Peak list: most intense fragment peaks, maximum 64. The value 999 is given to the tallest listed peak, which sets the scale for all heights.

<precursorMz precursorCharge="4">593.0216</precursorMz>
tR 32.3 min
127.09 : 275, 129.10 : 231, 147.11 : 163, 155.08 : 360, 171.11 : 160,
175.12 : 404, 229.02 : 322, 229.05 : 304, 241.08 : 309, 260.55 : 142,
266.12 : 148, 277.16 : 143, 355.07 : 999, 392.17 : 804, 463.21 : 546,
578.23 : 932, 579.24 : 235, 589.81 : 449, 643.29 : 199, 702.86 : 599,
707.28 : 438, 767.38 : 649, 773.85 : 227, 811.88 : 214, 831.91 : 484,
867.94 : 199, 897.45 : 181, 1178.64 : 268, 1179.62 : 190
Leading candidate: GPAEEEKRPLAPEEEEDAGC(+57.02)R, high, 99%
Backbone bonds with an ion: 10 of 20
Source protein: Protein FAM131B (FAM131B, Q86XD5)
Observed mass: 2368.057 Da
Residues the ladder does not order: G1-P2, A3-R8, P9-A11, P12-E13, G19-C20
Assignments:
127.09 : 275 a2, 129.10 : 231 n/a, 147.11 : 163 n/a, 155.08 : 360 b2, 171.11 : 160 n/a,
175.12 : 404 y1, 229.02 : 322 n/a, 229.05 : 304 n/a, 241.08 : 309 n/a, 260.55 : 142 n/a,
266.12 : 148 n/a, 277.16 : 143 n/a, 355.07 : 999 n/a, 392.17 : 804 y3, 463.21 : 546 y4,
578.23 : 932 y5, 579.24 : 235 n/a, 589.81 : 449 b11++, 643.29 : 199 n/a, 702.86 : 599 b13++,
707.28 : 438 y6, 767.38 : 649 b14++, 773.85 : 227 n/a, 811.88 : 214 n/a, 831.91 : 484 b15++,
867.94 : 199 n/a, 897.45 : 181 b8, 1178.64 : 268 b11, 1179.62 : 190 n/a

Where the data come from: In terms of species, the sample is from Homo sapiens. Sample conditions: material: frontal cortex; clinical group: Alzheimer's disease. Cleavage enzyme: trypsin. The spectra come from Orbitrap Eclipse, and fragmentation was by HCD.